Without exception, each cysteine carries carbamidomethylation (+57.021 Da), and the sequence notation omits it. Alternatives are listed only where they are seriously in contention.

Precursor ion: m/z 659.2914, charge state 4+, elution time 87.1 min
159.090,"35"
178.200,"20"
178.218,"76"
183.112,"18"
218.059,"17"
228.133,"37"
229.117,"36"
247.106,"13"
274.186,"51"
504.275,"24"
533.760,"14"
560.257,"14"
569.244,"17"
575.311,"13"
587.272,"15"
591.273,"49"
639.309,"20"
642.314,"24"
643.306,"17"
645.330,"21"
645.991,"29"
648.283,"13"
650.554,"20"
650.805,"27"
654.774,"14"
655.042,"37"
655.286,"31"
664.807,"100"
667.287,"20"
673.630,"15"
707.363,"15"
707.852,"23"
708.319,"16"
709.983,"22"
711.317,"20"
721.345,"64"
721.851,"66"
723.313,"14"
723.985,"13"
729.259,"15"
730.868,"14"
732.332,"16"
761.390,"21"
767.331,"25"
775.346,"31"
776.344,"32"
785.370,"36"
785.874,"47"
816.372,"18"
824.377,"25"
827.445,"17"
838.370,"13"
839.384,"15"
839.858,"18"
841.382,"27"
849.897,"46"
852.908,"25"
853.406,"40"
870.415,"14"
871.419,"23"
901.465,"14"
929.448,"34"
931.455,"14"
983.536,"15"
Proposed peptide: QRAACTQLHDFLQEYGTQGCQV plus an aluminium ion in place of three protons (+23.958 Da), site not determined (confidence 40%)
Measured neutral mass: 2633.136 Da
Annotation: 664.807 b11^2, 721.851 b12^2 13C, 721.345 b12^2, 591.273 b10^2, 785.874 b13^2 13C, 228.133 y2-H2O, 229.117 y2-NH3, 785.370 b13^2, 929.448 b8, 816.372 b7, 587.272 b5, 533.760 b9^2, 654.774 prec-H2O^4, 901.465 a8, 648.283 b16^3

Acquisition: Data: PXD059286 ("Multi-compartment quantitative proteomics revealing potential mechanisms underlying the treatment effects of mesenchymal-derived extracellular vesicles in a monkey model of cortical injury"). This one is from Macaca mulatta. Aged female rhesus monkeys received a cortical injury to the hand area of primary motor cortex and were given intravenous vehicle (PBS) or mesenchymal stromal cell-derived extracellular vesicles; brain tissue, CSF and plasma proteomes were profiled over time. These runs are depleted plasma collected 14 days after injury, before the second infusion, from six monkeys. Proteins were proteolysed with trypsin. Instrument used: Orbitrap Fusion Lumos. Fragmentation used: HCD.